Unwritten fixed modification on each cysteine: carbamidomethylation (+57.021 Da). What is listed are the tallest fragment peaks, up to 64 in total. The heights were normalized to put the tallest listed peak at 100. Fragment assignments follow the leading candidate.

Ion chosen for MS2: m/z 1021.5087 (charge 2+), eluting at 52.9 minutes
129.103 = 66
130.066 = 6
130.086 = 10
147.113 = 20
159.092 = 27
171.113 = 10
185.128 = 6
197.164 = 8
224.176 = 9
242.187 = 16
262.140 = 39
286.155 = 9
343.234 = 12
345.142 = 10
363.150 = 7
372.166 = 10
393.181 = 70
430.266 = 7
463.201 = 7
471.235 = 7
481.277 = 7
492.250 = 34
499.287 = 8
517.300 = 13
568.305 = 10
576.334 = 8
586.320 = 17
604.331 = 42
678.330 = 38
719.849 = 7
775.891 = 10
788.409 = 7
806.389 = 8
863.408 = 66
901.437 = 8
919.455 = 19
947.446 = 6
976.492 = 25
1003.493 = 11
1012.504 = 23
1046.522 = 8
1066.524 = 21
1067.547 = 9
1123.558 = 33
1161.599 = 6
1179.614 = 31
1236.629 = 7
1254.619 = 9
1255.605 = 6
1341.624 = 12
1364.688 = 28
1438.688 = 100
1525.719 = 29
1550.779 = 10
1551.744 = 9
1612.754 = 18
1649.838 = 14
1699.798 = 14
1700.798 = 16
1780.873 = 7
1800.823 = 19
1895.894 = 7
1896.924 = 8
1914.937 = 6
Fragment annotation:
147.113  y(1) +K
262.140  y(2) +D
393.181  y(3) +M
492.250  y(4) +V
678.330  y(5) +W
806.389  y(6) +Q
863.408  y(7) +G
976.492  y(8) +I
1123.558  y(9) +F
1341.624  y(11) +SM
1438.688  y(12) +P
719.849  y(12)^2
1525.719  y(13) +S
1612.754  y(14) +S
1699.798  y(15) +S
1800.823  y(16) +T
242.187  b(2) +KL
343.234  b(3) +T
430.266  b(4) +S
517.300  b(5) +S
604.331  b(6) +S
788.409  b(8) +PS
919.455  b(9) +M
1066.524  b(10) +F
1179.614  b(11) +I
1236.629  b(12) +G
1364.688  b(13) +Q
1550.779  b(14) +W
775.891  b(14)^2
1649.838  b(15) +V
1780.873  b(16) +M
1895.894  b(17) +D
129.103  y(1)-18
130.086  y(1)-17
224.176  b(2)-18
499.287  b(5)-18
586.320  b(6)-18
1161.599  b(11)-18
576.334  a(6)
1012.504  precursor-18^2
171.113  internal-IG
286.155  internal-WV
363.150  internal-TSSS
372.166  internal-GQW
463.201  internal-PSMF
471.235  internal-GQWV
159.092  W immonium
1700.798  y(15) 13C
Call: KLTSSSPSMFIGQWVMDK
Chance of being right: 99%
Elemental formula: C91H144N22O27S2
Mass error: +0.8 ppm
Explained intensity: 89%
Backbone bonds with an ion: 16 of 17
From protein: Alsin (ALS2, Q96Q42)
Location: 1142-1159
Residues whose order the peaks leave open: K1-L2

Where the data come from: Material from Homo sapiens was analysed. Spectra were acquired by HCD fragmentation.